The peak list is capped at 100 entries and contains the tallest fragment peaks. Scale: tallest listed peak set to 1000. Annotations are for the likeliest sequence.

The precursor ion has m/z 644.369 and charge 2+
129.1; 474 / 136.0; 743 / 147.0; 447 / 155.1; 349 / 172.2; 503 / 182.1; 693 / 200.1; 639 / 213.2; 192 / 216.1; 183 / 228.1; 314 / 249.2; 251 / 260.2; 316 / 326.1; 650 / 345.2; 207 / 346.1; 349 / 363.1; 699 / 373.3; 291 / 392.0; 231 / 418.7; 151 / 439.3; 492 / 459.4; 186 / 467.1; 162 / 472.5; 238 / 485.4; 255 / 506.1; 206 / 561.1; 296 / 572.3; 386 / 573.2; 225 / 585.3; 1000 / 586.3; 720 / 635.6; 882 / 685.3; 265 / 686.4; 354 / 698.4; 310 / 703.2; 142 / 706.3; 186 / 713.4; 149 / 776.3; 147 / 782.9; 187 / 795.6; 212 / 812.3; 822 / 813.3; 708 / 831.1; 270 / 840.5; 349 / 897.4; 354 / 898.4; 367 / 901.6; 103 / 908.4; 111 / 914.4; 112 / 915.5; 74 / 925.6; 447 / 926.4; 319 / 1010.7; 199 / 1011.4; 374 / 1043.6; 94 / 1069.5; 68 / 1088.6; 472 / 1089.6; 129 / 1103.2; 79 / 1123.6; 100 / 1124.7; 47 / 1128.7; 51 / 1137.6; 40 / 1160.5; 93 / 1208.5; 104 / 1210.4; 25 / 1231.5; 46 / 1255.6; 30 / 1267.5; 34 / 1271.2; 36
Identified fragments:
m/z 147.0: y1 +K
m/z 260.2: y2 +I
m/z 373.3: y3 +I
m/z 585.3: y5 +PD
m/z 698.4: y6 +I
m/z 812.3: y7 +N
m/z 925.6: y8 +L
m/z 1088.6: y9 +Y
m/z 200.1: b2 +QA
m/z 363.1: b3 +Y
m/z 703.2: b6 +LNI
m/z 129.1: y1-H2O
m/z 182.1: b2-H2O
m/z 345.2: b3-H2O
m/z 346.1: b3-NH3
m/z 459.4: b4-NH3
m/z 572.3: b5-H2O
m/z 685.3: b6-H2O
m/z 897.4: b8-H2O
m/z 1123.6: b10-H2O
m/z 172.2: a2
m/z 635.6: parent-H2O++
m/z 136.0: immonium Y
m/z 926.4: y8 iso1
m/z 1089.6: y9 iso1
m/z 1124.7: b10-H2O iso1
Putative peptide: QAYLNIPDIIK 0.99
Modified residues: none
Formula: C60H98N14O17
Calculated mass: 1286.7234 Da
Share of listed intensity explained: 54%
Backbone bonds with an ion: 8 of 10
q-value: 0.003
Protein: Pyruvate carboxylase (LOC108715122, A0A1L8GCZ4)
Precursor neutral mass: 1286.723 Da
Specificity: one end was not made by the enzyme

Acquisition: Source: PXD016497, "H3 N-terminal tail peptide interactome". The sample originates from Xenopus laevis. Sample details: material: egg extract; extract: biotinylated H3.3 N-terminal tail peptide pull-down, streptavidin beads. The protein sample was treated with trypsin for digestion. Which instrument and fragmentation? Orbitrap Fusion and HCD. Expect fragment mass errors of up to 0.5 m/z.